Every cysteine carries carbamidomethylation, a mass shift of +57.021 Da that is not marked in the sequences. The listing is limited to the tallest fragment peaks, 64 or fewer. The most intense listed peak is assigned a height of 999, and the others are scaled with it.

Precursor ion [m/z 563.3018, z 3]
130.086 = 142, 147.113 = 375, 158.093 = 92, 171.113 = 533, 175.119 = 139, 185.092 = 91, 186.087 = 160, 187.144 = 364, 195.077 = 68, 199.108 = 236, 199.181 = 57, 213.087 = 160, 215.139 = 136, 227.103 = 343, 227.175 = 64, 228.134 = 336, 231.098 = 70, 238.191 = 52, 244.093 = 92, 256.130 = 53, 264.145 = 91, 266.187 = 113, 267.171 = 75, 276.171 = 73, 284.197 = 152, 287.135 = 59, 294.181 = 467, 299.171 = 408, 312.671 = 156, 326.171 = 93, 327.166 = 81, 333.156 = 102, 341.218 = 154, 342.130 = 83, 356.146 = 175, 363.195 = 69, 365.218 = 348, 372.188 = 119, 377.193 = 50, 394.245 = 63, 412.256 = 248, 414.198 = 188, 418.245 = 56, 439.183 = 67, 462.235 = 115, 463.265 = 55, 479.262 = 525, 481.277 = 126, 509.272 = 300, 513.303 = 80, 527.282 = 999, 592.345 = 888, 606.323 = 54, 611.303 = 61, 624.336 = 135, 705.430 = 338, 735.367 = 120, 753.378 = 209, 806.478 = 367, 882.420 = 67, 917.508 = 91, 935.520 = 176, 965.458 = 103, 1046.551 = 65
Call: (+42.01)-LKGADPEETILNAFK
Assignment confidence: near certain, 99%
Other candidates: none in contention
Mods: acetylation on the N-terminus | Calculated mass: 1686.8829 Da | Precursor mass error: +0.4 ppm | Share of listed intensity explained: 90% | Bond coverage: 13 of 14 | Protein match: Myosin regulatory light chain 2, ventricular/cardiac muscle isoform (MYL2, P10916) | Position in protein: 90-104 | Protein's organism: Homo sapiens
Fragment assignments: 130.09 y(1)-NH3 | 147.11 y(1) | 158.09 int(NA-CO) | 171.11 b(3)++ | 185.09 int(DP-CO) | 186.09 int(NA) | 187.14 int(TI-CO) | 199.11 int(PE-CO) | 199.18 int(IL-CO) | 213.09 int(DP) | 215.14 int(TI) | 227.10 int(PE) | 227.18 int(IL) | 228.13 int(LN) | 231.10 int(ET) | 244.09 int(GAD) | 264.15 b(5)++ | 266.19 b(2)-H2O | 267.17 b(2)-NH3 | 276.17 y(2)-H2O | 284.20 b(2) | 294.18 y(2) | 299.17 int(LNA) | 312.67 b(6)++ | 333.16 int(NAF) | 341.22 b(3) | 342.13 int(DPE) | 356.15 int(PEE) | 365.22 y(3) | 372.19 int(KGAD) | 377.19 b(7)++ | 394.25 b(4)-H2O | 412.26 b(4) | 462.24 y(4)-NH3 | 479.26 y(4) | 509.27 b(5)-H2O | 527.28 b(5) | 592.35 y(5) | 606.32 b(6)-H2O | 624.34 b(6) | 705.43 y(6) | 735.37 b(7)-H2O | 753.38 b(7) | 806.48 y(7) | 882.42 b(8) | 917.51 y(8)-H2O | 935.52 y(8) | 965.46 b(9)-H2O | 1046.55 y(9)-H2O

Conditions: Source organism: Homo sapiens. The protease used was trypsin. Fragmentation type: HCD.